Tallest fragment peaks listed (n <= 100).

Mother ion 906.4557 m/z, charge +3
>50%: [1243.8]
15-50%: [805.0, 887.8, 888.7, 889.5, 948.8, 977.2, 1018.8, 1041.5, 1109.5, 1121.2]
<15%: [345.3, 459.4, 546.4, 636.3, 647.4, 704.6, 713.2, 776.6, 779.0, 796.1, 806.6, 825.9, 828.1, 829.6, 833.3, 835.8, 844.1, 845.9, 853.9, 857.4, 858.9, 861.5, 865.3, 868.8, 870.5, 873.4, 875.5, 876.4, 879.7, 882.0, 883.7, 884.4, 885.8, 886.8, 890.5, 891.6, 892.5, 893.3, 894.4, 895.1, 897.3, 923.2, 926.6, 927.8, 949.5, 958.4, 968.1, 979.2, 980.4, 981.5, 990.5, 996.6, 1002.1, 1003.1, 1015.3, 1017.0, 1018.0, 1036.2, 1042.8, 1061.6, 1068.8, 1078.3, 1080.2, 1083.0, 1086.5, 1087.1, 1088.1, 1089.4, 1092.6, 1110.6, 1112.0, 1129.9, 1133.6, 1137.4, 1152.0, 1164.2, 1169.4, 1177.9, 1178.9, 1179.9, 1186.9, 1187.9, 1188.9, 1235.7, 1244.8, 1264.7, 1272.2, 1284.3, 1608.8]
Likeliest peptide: NNNPPVFVNLPYTTQIEETSNIGR
Posterior probability: 99%
Lower-ranked matches: nothing close
Molecular formula: C119H185N33O40; Intensity explained: 38%; Cleavages seen: 12 of 23; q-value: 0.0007
Peak annotations:
| m/z | ion |
|---|---|
| 345.3 | y3 |
| 459.4 | y4 |
| 546.4 | y5 |
| 636.3 | b6 |
| 647.4 | y6 |
| 776.6 | y7 |
| 805.0 | y14++ |
| 861.5 | y15++ |
| 865.3 | b8-NH3 |
| 968.1 | y17++ |
| 996.6 | b9 |
| 1018.8 | y9 |
| 1036.2 | b18++ |
| 1041.5 | y18++ |
| 1086.5 | b19++ |
| 1092.6 | b10-NH3 |
| 1109.5 | b10 |
| 1110.6 | b10 iso1 |
| 1121.2 | b20-H2O++ |
| 1243.8 | b22++ |
| 1272.2 | b23++ |
| 1608.8 | y14 |

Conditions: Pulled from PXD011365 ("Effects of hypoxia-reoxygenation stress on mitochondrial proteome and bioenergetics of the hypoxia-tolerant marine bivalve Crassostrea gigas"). The sample comes from Magallana gigas. Sample details: material: gill mitochondria. The proteins underwent trypsin digestion. Method used for fragmentation: CID. Fragment tolerance: 0.5 m/z.